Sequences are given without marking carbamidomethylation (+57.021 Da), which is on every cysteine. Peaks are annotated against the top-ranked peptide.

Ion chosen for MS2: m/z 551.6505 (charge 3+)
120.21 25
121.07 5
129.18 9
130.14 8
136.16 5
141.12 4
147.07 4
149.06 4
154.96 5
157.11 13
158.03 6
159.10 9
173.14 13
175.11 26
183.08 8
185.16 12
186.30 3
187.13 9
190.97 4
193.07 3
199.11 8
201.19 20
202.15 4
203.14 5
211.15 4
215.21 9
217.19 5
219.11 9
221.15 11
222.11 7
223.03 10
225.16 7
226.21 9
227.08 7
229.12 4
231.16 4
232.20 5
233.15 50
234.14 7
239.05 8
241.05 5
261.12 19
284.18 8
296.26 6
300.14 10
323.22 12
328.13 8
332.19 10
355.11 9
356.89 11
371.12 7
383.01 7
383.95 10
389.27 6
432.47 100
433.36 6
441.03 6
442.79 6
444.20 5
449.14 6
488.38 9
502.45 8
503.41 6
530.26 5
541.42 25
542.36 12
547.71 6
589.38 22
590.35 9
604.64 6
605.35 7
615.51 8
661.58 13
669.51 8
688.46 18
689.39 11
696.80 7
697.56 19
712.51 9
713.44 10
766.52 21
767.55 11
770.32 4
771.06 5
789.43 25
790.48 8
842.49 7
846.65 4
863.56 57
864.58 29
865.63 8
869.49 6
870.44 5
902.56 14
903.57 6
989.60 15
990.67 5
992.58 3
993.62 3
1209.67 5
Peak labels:
120.21: immonium F
157.11: y1-H2O
175.11: y1
233.15: a2
261.12: b2
332.19: b3
383.95: y7++
432.47: y8++
541.42: y5
661.58: y12++
669.51: y6
766.52: y7
767.55: y7 iso1
863.56: y8
864.58: y8 iso1
869.49: b8-H2O
992.58: y9
1209.67: b11
Best candidate: LFALDTEPPKPGLVR
How sure: 99%
PTMs: none
Elemental formula: C77H125N19O21
Calculated mass: 1651.9297 Da
Mass error: -0.0 ppm
Intensity explained: 40%
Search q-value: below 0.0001
From protein: Allophanate hydrolase (atzF, A0QUF4)
Location: 466-480
Species: Mycolicibacterium smegmatis
Precursor neutral mass: 1651.930 Da
Order not fixed by the main ion series: L1-F2, L4-T6, G12-V14

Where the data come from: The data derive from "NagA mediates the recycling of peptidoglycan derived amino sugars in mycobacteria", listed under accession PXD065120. Sample species: Mycolicibacterium smegmatis. The sample: material: whole cells; medium: Middlebrook 7H9; time: mid-exponential phase (OD600 0.8); genotype: nagA deletion mutant. The protein sample was treated with trypsin for digestion. Which instrument? Orbitrap Fusion. The fragment scans are low resolution (about ±0.5 m/z).